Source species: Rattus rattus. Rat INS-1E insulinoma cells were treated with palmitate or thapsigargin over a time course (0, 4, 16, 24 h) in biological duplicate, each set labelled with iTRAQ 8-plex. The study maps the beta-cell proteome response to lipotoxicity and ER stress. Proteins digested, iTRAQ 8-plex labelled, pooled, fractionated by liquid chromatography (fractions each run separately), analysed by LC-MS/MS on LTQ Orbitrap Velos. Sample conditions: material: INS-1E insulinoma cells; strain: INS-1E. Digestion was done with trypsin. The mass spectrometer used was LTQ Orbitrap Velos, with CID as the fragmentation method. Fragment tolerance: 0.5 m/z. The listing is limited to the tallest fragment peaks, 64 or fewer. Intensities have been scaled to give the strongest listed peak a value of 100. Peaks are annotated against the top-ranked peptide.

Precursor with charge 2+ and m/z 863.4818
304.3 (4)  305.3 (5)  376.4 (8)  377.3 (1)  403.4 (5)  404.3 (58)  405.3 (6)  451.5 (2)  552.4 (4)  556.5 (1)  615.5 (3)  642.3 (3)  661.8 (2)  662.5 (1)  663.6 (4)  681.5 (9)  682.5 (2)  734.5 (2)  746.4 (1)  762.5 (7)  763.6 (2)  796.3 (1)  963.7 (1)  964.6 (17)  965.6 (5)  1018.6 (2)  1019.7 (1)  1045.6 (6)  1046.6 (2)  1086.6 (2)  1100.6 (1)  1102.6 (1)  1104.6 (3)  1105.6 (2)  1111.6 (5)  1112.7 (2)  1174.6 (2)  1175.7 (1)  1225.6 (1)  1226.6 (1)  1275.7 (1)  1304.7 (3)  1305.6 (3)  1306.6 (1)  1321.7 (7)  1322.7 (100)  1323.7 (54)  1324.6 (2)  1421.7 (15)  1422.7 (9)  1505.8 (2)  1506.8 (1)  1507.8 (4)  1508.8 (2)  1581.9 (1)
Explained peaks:
451.5  y1
552.4  y2
681.5  y3
964.6  y6
1111.6  y7
1322.7  y9
661.8  y9++
404.3  b1
615.5  b3
762.5  b4
1045.6  b7
1174.6  b8
1275.7  b9
663.6  y3-H2O
1304.7  y9-H2O
1305.6  y9-NH3
376.4  a1
734.5  a4
405.3  b1 iso1
682.5  y3 iso1
763.6  b4 iso1
965.6  y6 iso1
1046.6  b7 iso1
1112.7  y7 iso1
1175.7  b8 iso1
1306.6  y9-NH3 iso1
1323.7  y9 iso1
Sequence: (itraq8)-VPNFPADETK(itraq8)
How sure: confident
Other candidates: none found
Calculated monoisotopic mass: 1724.9559 Da
Mass error: -3.9 ppm
Residues whose order the peaks leave open: P2-N3, P5-D7